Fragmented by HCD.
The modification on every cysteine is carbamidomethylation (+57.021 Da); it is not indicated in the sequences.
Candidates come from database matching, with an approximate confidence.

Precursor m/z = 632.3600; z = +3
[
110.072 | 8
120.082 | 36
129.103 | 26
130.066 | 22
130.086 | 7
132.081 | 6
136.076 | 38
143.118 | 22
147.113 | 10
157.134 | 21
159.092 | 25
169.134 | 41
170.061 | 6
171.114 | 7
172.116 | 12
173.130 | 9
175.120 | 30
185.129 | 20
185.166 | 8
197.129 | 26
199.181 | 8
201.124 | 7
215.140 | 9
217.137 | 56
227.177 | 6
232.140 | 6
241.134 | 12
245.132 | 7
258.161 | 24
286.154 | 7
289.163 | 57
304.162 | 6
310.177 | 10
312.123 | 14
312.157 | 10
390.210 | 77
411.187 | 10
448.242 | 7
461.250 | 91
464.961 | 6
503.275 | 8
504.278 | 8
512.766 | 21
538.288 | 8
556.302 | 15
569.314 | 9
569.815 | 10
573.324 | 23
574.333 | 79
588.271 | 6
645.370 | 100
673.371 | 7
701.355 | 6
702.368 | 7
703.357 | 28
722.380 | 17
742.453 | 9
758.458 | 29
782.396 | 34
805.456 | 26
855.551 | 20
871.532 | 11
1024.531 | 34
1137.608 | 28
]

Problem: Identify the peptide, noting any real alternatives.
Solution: {"RWVGGPEIELIAIATGGR": 0.90}

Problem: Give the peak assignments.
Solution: y1 +R 175.120, y2 +G 232.140, y3 +G 289.163, y4 +T 390.210, y5 +A 461.250, y6 +I 574.333, y7 +A 645.370, y8 +I 758.458, y9 +L 871.532, b5 556.302, b7 +PE 782.396, b8 2+ +I 448.242, b9 +E 1024.531, b9 2+ 512.766, b10 +L 1137.608, b10 2+ 569.314, b4-H2O 2+ 241.134, b5-H2O 538.288, int IA-CO 157.134, int IA 185.129, int LI-CO 199.181, int LI 227.177, int WV-CO 258.161, int WV 286.154, Imm-W 159.092, b10 2+ isotope 569.815

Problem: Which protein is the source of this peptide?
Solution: T-complex protein 1 subunit epsilon (CCT5, P48643), residues 323 to 340.

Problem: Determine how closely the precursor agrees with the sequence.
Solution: That is an error of +8.3 ppm, since the calculated m/z is 632.3548.

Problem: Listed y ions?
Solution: y1, y2, y3, y4, y5, y6, y7, y8 and y9.

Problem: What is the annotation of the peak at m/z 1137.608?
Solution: Ion: b10. m/z: 1137.608. Corresponds to the first 10 residues (RWVGGPEIEL), charge 1+.